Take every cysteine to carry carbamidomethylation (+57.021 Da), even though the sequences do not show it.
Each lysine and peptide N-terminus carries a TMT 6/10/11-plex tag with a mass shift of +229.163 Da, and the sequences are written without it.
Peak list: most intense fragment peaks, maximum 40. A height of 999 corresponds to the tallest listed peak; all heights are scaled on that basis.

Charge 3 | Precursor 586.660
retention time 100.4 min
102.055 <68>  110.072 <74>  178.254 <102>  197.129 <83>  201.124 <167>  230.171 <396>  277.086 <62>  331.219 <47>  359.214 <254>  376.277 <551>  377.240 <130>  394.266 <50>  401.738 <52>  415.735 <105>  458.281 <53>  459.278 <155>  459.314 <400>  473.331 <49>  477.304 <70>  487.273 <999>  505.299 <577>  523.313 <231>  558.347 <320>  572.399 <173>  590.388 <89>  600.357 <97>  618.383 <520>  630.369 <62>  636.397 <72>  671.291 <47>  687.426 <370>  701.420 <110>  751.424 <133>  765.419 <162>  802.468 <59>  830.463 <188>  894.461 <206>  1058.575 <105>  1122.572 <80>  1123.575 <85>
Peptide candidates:
* FQLM(+15.99)EIDIM(+15.99)K, 99%
Elemental formula: C73[13C]8H134N14[15N]2O22S2
Explained intensity: 62%
Bonds covered: 9 of 9
Protein match: Uncharacterized protein (Dhaf_2778, B8FX83)
Position in protein: 241-250
Taxon: Desulfitobacterium hafniense
Residues the ladder does not order: none
Interpreted peaks: 505.299 b2, 376.277 y1, 618.383 b3, 459.314 y2-CH4SO, 230.171 cleaved tag, 687.426 y4-CH4SO, 523.313 y2, 894.461 b5, 830.463 b5-CH4SO, 572.399 y3-CH4SO, 765.419 b4, 751.424 y4, 377.240 b1, 701.420 b4-CH4SO, 1058.575 b7-CH4SO, 590.388 a3, 1123.575 b7 13C, 1122.572 b7, 636.397 y3, 477.304 a2, 102.055 imm. E

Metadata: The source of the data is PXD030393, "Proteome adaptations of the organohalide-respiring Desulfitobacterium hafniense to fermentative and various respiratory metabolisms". The analysed material came from Desulfitobacterium hafniense DCB-2. Enzymatic digestion was performed using trypsin. Tandem mass spectra were obtained on Orbitrap Fusion Lumos by means of HCD fragmentation.